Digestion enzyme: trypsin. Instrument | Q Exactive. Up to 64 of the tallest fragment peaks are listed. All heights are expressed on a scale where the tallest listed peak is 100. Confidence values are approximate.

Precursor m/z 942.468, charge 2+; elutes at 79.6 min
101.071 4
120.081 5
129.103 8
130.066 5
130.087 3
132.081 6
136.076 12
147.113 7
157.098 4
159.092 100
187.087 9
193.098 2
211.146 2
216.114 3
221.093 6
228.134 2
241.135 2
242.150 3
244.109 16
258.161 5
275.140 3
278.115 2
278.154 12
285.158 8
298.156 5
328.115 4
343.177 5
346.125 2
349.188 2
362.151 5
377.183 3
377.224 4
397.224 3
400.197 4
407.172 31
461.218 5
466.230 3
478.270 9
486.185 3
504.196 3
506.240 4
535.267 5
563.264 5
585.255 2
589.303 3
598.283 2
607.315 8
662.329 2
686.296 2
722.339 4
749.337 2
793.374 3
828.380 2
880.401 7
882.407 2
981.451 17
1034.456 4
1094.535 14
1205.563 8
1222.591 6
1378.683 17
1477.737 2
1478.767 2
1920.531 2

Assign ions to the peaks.
147.113 = y(1) +K | 278.154 = y(2) +M | 377.224 = y(3) +V | 478.270 = y(4) +T | 607.315 = y(5) +E | 722.339 = y(6) +D | 793.374 = y(7) +A | 880.401 = y(8) +S | 981.451 = y(9) +T | 1094.535 = y(10) +L | 1222.591 = y(11) +Q | 1378.683 = y(13) +GV | 1477.737 = y(14) +V | 221.093 = b(2) +YG | 407.172 = b(3) +W | 506.240 = b(4) +V | 563.264 = b(5) +G | 662.329 = b(6) +V | 129.103 = y(1)-H2O | 130.087 = y(1)-NH3 | 589.303 = y(5)-H2O | 1205.563 = y(11)-NH3 | 193.098 = a(2) | 535.267 = a(5) | 157.098 = internal VG | 216.114 = internal GW-CO | 228.134 = internal VQ | 242.150 = internal QL | 244.109 = internal GW | 285.158 = internal GVQ | 328.115 = internal DET-H2O | 343.177 = internal GWV | 346.125 = internal DET | 400.197 = internal GWVG | 101.071 = immonium Q | 136.076 = immonium Y | 159.092 = immonium W

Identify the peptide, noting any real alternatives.
YGWVGVQLTSADETVMK
Estimated probability: 0.99
Other contenders: -